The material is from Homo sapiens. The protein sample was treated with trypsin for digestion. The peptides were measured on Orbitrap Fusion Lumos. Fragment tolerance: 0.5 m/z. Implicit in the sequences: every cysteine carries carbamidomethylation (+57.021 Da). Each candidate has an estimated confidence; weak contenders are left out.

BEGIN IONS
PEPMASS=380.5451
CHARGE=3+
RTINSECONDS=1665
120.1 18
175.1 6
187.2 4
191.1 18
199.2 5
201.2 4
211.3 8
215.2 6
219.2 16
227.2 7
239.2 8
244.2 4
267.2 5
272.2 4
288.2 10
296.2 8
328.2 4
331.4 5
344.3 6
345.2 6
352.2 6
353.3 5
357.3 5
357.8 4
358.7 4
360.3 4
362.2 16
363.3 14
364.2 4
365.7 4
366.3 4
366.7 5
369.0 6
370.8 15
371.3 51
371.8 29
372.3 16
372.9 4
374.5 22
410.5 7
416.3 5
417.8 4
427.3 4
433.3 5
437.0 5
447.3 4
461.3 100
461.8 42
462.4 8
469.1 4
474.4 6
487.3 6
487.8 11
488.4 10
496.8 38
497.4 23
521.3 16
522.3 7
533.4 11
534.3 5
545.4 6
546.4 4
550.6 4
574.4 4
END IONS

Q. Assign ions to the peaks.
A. 120.1: imm(F); 175.1: y1; 191.1: a2; 219.2: b2; 366.3: b3; 416.3: y3; 461.3: y8^2+

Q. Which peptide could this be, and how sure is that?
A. AFFSPSSLKR, 0.98

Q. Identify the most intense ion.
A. At m/z 461.3: y8^2+, corresponding to the last 8 residues (FSPSSLKR), charge 2+.

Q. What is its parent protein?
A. Zinc finger protein 878 (ZNF878, C9JN71), residues 235 to 244.

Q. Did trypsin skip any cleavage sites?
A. The peptide has 1, after K9.

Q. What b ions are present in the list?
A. b2 and b3.